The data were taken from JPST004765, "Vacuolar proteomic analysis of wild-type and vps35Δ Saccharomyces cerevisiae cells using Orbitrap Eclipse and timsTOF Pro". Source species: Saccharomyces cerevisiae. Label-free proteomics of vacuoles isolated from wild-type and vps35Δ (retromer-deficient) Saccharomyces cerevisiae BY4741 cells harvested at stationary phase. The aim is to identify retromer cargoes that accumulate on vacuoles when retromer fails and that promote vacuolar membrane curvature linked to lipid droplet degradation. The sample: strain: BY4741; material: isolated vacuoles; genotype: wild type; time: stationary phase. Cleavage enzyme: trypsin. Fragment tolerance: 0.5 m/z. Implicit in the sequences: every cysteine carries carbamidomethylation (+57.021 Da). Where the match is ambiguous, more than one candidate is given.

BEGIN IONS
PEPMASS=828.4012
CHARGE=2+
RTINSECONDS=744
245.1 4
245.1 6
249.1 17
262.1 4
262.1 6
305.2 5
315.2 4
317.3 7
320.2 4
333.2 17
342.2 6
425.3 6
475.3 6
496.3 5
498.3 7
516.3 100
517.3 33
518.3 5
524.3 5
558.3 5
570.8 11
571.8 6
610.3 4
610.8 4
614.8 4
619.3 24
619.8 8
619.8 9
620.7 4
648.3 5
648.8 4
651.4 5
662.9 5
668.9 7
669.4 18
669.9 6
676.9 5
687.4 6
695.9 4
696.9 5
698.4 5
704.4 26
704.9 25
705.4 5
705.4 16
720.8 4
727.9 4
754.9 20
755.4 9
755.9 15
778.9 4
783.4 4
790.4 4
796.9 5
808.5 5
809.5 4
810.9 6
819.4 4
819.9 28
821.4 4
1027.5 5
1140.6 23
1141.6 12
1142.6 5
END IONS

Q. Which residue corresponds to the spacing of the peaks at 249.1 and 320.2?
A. The difference is 71.1, which corresponds to alanine (A), residue mass 71.0.

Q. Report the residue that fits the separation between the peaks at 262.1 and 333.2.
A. The difference is 71.1, which corresponds to alanine (A), residue mass 71.0.

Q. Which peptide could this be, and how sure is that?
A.
- M[Oxidation]NAPQKPEDIPVATE | 0.99

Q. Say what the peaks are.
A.
mz,ion
516.3,y5
517.3,y5 M+1
704.4,b13^2
619.3,b11^2
1140.6,b10
754.9,y14^2 or b14^2
669.4,b6-NH3
333.2,b3
249.1,y2
1141.6,b10 M+1
570.8,b10^2
498.3,y5-H2O
262.1,b2
245.1,b2-NH3
1027.5,b9
558.3,b5
305.2,a3
783.4,b7
819.4,p-H2O^2
315.2,b3-H2O
320.2,y3

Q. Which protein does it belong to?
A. Flavoprotein-like protein YCP4 (YCP4, P25349), residues 50 to 64.

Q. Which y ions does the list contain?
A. y2, y3 and y5.